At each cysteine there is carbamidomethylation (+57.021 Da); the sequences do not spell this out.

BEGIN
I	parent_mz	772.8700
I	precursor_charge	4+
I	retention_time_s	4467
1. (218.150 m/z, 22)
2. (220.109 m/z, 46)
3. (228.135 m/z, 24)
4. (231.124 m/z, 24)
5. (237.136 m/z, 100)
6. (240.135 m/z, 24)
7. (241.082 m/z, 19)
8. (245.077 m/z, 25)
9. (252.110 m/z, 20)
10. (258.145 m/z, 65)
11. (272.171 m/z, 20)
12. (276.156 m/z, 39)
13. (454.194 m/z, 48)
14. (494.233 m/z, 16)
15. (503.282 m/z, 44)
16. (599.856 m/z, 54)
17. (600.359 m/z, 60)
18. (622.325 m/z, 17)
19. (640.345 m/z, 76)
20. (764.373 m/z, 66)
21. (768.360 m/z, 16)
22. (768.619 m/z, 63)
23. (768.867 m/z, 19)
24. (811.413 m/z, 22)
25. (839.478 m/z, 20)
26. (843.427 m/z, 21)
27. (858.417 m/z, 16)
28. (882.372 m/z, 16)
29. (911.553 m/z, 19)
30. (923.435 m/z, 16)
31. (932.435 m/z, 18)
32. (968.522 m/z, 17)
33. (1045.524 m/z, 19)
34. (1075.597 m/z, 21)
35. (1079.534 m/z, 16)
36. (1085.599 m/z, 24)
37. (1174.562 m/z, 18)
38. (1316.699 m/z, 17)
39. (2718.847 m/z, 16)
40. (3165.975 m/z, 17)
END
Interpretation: QVEDEKNSFREQLEEEEEAKHNLEK with an M+1 precursor, 85%
Chemical formula: C129H203N37O51; Monoisotopic mass: 3086.4429 Da; Matched intensity: 30%; Cleavages seen: 7 of 24; Protein's organism: Homo sapiens; Neutral mass: 3087.451 Da (M+1 peak)
What each peak is:
276.156	y2
503.282	y4
640.345	y5
839.478	y7
968.522	y8
1079.534	y17(2+)
228.135	b2
258.145	y2-H2O
454.194	b4-H2O
768.360	prec-NH3(4+)

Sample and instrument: The sample derives from Homo sapiens. Experimental condition: material: colon mucosa biopsy (sigmoid); clinical group: healthy control; method: nanoLC C18, Q Exactive Plus, positive DDA, label-free. The peptides result from digestion with trypsin. The technique used to fragment the peptides was HCD.